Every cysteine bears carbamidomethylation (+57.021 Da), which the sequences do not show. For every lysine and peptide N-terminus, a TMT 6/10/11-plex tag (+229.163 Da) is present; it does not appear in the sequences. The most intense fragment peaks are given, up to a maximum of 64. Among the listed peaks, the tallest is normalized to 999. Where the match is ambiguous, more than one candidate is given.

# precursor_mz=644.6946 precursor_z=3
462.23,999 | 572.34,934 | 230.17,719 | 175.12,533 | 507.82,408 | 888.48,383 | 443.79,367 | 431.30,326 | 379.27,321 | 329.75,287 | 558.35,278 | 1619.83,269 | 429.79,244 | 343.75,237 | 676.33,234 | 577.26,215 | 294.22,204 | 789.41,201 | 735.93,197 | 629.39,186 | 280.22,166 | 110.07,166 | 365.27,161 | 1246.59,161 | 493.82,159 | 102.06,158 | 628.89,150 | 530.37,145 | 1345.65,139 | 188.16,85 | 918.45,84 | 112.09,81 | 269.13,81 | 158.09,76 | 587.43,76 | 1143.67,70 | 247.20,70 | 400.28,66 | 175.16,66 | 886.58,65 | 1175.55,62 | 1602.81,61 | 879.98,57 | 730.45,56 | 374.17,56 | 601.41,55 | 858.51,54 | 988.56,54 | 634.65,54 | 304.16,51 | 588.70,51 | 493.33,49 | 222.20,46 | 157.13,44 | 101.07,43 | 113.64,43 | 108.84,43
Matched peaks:
175.12 → y1
304.16 → y2
462.23 → y4
577.26 → y5
676.33 → y6
789.41 → y7
918.45 → y8
1175.55 → y10
1246.59 → y11
1345.65 → y12
587.43 → b1
294.22 → b1^2
343.75 → b2^2
379.27 → b3^2
886.58 → b4
443.79 → b4^2
507.82 → b5^2
1143.67 → b6
572.34 → b6^2
628.89 → b7^2
735.93 → b9^2
158.09 → y1-17
374.17 → y3-17
101.07 → Q immonium
102.06 → E immonium
112.09 → R-17 immonium
230.17 → intact tag
629.39 → b7^2 iso1
Hits:
* KVAEQELVDASER, probability 0.99
Modified residues: only the fixed ones | Formula: C77[13C]8H144N20[15N]2O28 | Monoisotopic mass: 1931.0730 Da | Mass error: -5.7 ppm | Explained intensity: 66% | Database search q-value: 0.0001 | Measured neutral mass: 1931.062 Da

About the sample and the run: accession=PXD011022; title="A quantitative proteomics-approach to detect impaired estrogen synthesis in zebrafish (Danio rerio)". Species of origin: Danio rerio. Sample details: material: liver; time: 21 days exposure. Protein cleavage by trypsin. Mass spectrometer used: Q Exactive.